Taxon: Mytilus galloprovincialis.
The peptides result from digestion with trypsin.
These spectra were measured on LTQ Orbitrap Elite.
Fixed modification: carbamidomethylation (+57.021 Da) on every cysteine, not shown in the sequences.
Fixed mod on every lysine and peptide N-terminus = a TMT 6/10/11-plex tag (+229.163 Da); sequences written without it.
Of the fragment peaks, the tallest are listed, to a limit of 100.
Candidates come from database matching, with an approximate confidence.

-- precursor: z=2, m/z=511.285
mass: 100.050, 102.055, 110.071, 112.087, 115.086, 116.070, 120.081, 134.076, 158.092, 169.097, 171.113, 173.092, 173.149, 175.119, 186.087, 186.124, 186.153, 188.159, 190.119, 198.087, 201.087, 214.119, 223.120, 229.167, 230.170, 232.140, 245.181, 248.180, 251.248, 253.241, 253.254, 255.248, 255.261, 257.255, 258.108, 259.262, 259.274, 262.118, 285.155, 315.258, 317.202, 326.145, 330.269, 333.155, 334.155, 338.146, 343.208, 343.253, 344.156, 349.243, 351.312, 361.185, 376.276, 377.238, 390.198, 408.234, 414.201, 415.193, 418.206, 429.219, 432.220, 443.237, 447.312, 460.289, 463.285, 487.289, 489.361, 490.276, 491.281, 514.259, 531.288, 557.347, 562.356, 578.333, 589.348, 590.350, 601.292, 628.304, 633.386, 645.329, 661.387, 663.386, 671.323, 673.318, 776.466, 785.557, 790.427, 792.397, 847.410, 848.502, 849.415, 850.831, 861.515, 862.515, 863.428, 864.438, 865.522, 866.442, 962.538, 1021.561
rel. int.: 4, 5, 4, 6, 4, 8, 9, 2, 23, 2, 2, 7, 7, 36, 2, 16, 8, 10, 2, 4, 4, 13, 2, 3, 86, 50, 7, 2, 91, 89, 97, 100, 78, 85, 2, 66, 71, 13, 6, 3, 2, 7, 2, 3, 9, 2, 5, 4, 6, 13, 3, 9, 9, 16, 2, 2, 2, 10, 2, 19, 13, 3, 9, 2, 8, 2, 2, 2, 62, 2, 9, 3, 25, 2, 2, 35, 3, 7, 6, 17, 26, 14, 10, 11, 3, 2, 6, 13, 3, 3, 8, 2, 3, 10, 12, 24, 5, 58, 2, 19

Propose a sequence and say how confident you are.
FNVAEGR (99%)

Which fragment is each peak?
  230.17 intact tag
  491.28 b2
  232.14 y2
  175.12 y1
  590.35 b3
  661.39 b4
  562.36 a3
  158.09 y1-NH3
  1021.56 precursor
  645.33 y6
  377.24 b1
  432.22 y4
  349.24 a1
  415.19 y4-NH3
  120.08 imm F
  531.29 y5
  361.19 y3
  463.29 a2
  628.30 y6-NH3
  790.43 b5
  112.09 imm R-NH3
  285.16 int(NVA)
  344.16 y3-NH3
  102.06 imm E
  258.11 int(AEG)
  514.26 y5-NH3
  414.20 int(NVAE)

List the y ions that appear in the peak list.
y1, y2, y3, y4, y5 and y6.